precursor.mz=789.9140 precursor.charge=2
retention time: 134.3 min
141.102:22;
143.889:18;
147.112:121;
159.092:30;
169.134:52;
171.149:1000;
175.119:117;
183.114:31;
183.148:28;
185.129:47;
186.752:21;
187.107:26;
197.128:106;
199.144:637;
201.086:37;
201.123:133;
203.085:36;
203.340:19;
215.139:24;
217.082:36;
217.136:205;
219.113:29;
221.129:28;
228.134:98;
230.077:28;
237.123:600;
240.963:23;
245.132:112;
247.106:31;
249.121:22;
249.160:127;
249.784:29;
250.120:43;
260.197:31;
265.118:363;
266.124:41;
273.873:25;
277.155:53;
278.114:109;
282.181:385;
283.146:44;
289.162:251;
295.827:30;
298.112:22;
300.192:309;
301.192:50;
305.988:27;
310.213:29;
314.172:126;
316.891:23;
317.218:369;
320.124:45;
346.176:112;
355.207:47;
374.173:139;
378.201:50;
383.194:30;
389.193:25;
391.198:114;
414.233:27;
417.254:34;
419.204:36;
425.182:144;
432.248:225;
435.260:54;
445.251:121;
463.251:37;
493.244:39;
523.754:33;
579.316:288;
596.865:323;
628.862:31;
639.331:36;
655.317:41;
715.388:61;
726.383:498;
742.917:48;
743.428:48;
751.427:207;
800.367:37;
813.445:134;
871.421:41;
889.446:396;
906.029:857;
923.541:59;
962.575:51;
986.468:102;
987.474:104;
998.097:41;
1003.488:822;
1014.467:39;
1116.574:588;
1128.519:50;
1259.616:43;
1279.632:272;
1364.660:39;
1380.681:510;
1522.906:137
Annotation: 147.112: y1, 260.197: y2, 317.218: y3, 432.248: y4, 579.316: y5, 726.383: y6, 889.446: y7, 1003.488: y8, 1116.574: y9, 1279.632: y10, 1380.681: y11, 199.144: b2, 300.192: b3, 463.251: b4, 414.233: y4-H2O, 986.468: y8-NH3, 493.244: y8-H2O^2+, 282.181: b3-H2O, 171.149: a2, 435.260: a4, 183.114: int. VT-H2O, 201.123: int. VT, 228.134: int. IN, 237.123: int. TY-CO, 247.106: int. TY-H2O, 249.160: int. YI-CO, 250.120: int. NY-CO, 265.118: int. TY, 277.155: int. YI, 278.114: int. NY, 320.124: int. FDG, 378.201: int. TYI, 391.198: int. YIN, 425.182: int. NYF, 987.474: y8-NH3 13C
Top candidate: VVTYINYFFDGLK
Posterior probability: 99%
Mods: none; Molecular formula: C78H111N15O20; Calculated mass: 1577.8130 Da; Precursor mass error: +0.3 ppm; Explained intensity: 65%; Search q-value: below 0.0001; Taxon: Bdellovibrio bacteriovorus; Precursor neutral mass: 1577.813 Da; Order taken from the database: none

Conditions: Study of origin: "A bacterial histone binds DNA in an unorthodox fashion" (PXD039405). The sample: organism: Bdellovibrio bacteriovorus; material: cells; extract: whole cell extract; method: Q Exactive, HCD, 120 min gradient. Digestion was done with trypsin. Fragmentation | HCD.